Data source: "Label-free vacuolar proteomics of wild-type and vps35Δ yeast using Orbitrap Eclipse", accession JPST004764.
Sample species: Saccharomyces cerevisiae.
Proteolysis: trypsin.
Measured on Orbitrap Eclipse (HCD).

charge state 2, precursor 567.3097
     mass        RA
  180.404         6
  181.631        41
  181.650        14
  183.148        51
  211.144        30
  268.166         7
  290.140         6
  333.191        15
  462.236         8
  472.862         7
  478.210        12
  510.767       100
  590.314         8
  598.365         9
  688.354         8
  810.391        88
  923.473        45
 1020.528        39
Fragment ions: y2 at 333.19, y4 at 590.31, y6 at 810.39, y7 at 923.47, y7++ at 462.24, y8 at 1020.53, y8++ at 510.77, b2 at 211.14, a2 at 183.15, int PIG at 268.17, int GYWA at 478.21
Candidate: IPIGYWAWK - 99%
Chemical formula: C59H80N12O11
Theoretical neutral mass: 1132.6070 Da
Mass error: -1.9 ppm
Precursor neutral mass: 1132.605 Da
Residues the ladder does not order: G4-Y5, W6-A7, W8-K9